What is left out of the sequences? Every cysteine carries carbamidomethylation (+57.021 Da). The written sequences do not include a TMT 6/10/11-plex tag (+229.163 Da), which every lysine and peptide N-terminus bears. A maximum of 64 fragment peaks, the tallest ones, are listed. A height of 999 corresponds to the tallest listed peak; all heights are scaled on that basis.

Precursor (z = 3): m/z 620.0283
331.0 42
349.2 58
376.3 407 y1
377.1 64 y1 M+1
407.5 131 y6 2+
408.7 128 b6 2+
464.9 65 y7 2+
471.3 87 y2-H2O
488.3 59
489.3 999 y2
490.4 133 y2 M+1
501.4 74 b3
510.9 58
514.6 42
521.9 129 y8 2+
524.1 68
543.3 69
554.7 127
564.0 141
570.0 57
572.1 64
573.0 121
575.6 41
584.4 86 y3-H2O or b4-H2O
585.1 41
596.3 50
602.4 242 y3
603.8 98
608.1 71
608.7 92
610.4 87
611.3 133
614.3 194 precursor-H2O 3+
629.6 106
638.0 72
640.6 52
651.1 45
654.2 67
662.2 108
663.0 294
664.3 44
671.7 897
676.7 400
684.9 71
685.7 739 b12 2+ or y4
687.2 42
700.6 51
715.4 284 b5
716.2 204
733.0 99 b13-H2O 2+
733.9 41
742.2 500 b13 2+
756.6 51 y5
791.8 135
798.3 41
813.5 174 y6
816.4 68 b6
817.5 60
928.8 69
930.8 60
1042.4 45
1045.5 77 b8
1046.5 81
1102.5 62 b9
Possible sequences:
1. GDVTITNDGAT[Dehydrated]ILK - moderate, 75%

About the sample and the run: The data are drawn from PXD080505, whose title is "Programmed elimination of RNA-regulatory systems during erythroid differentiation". The study's record names Homo sapiens and Mus musculus. Experimental condition: material: sorted blood reticulocytes; method: TMT multiplexed, SPS-MS3 with FAIMS; fraction: BPRP fraction 03. Peptides were produced with trypsin as the protease. Peptide fragmentation: CID. The fragment scans are low resolution (about ±0.5 m/z).